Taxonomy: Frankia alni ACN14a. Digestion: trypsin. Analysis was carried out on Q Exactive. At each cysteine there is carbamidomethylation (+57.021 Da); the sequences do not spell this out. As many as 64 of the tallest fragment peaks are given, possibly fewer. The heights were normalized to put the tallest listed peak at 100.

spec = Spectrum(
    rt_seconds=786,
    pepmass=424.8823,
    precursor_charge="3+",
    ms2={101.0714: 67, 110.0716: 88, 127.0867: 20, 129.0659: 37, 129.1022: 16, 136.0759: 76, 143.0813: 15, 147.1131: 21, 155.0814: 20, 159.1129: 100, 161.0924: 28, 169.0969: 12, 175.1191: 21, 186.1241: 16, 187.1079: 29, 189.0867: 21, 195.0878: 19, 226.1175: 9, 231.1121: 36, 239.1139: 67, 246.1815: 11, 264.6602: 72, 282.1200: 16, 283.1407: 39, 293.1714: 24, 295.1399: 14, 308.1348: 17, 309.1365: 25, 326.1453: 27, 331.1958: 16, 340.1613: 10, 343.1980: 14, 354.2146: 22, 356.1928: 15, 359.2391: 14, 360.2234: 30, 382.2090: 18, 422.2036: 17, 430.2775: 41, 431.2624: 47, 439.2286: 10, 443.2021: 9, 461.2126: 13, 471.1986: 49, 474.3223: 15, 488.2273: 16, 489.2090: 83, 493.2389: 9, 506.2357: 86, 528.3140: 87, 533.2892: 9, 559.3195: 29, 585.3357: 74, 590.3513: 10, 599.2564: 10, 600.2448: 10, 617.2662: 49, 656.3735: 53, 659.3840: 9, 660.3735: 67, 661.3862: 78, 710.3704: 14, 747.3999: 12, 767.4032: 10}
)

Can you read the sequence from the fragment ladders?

The uncharged mass of the precursor at m/z 424.8823 (3+) is 1271.625 Da.

Beginning at water plus a proton (19.018), read the y ions from the C-terminus:
y1 147.1131: +128.0953 = K
y2 246.1815: +99.0684 = V
y3 360.2234: +114.0419 = N
y4 431.2624: +71.0390 = A
y5 528.3140: +97.0516 = P
y6 585.3357: +57.0217 = G
y7 656.3735: +71.0378 = A
Intact peptide (MH+) less the final y ion: 616.26 = an unassigned stretch

Start at 1.007 (a proton) and follow the b series from the N-terminus:
b2 239.1139: +238.1066 = a gap, perhaps H + T
b3 326.1453: +87.0314 = S
b4 489.2090: +163.0637 = Y
b5 617.2662: +128.0572 = Q

These singly charged ions give only part of the sequence: [238.1066]SYQAGPANVK.

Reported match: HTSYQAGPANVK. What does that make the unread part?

HT accounts for the 238.1066 gap (calc. 238.107).
Its calculated mass is 1271.626 Da, and the precursor gives 1271.625.

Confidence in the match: 99%
Peaks accounted for: y1 at 147.1131, y2 at 246.1815, y3 at 360.2234, y4 at 431.2624, y5 at 528.3140, y5^2 at 264.6602, y6 at 585.3357, y6^2 at 293.1714, y7 at 656.3735, b2 at 239.1139, b3 at 326.1453, b4 at 489.2090, b5 at 617.2662, b5^2 at 309.1365, y1-18 at 129.1022, y3-17 at 343.1980, y8-17 at 767.4032, b3-18 at 308.1348, b4-18 at 471.1986, b5-18 at 599.2564, b5-17 at 600.2448, a4 at 461.2126, internal GP-28 at 127.0867, internal AG at 129.0659, internal GP at 155.0814, internal TS-28 at 161.0924, internal PA at 169.0969, internal TS at 189.0867, internal AGP at 226.1175, internal PAN at 283.1407, internal GPAN at 340.1613, internal PANV at 382.2090, Imm-Q at 101.0714, Imm-H at 110.0716, Imm-Y at 136.0759